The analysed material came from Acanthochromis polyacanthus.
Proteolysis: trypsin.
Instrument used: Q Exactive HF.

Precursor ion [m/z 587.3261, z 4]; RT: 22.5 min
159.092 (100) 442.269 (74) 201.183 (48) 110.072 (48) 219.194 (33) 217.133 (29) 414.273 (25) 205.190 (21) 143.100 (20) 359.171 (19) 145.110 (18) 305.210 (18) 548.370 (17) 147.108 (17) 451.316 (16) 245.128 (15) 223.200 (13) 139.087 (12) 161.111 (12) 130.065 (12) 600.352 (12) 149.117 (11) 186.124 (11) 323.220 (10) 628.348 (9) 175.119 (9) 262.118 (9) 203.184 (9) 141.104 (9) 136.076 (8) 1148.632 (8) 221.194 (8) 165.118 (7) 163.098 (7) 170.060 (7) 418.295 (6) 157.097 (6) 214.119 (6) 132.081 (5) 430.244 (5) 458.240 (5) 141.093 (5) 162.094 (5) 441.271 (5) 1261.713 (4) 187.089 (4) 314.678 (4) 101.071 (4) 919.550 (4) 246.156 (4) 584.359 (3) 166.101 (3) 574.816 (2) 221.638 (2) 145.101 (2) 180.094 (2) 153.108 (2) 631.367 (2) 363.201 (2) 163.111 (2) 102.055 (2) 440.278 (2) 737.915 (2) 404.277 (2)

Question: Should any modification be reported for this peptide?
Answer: Yes. Modification entry: an iTRAQ 8-plex tag on the N-terminus and an iTRAQ 8-plex tag on K14.

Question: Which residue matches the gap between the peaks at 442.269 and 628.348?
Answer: Subtraction gives 186.079, which matches the residue mass of tryptophan (W) (186.079).

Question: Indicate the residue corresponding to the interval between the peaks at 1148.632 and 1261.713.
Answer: The match is leucine or isoleucine (L/I): gap 113.081, residue mass 113.084.

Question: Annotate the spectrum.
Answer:
m/z 451.32: y1 +K[+304.2054]
m/z 548.37: y2 +P
m/z 919.55: y5 +NTR
m/z 1148.63: y7 +ND
m/z 574.82: y7++
m/z 1261.71: y8 +I
m/z 631.37: y8++
m/z 737.92: y10++ +NV
m/z 442.27: b1 +[+304.2054]-H
m/z 221.64: b1++
m/z 628.35: b2 +W
m/z 314.68: b2++
m/z 363.20: b3++ +P
m/z 414.27: a1
m/z 600.35: a2
m/z 186.12: internal NV-CO
m/z 214.12: internal NV
m/z 217.13: internal PF-CO
m/z 245.13: internal PF
m/z 262.12: internal FN
m/z 359.17: internal PFN
m/z 458.24: internal PFNV
m/z 110.07: imm. H
m/z 159.09: imm. W
m/z 305.21: tag ion

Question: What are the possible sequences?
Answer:
1. [+304.2054]-HWPFNVINDNTRPK[+304.2054]	0.99

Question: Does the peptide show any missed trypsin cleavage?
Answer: It has none.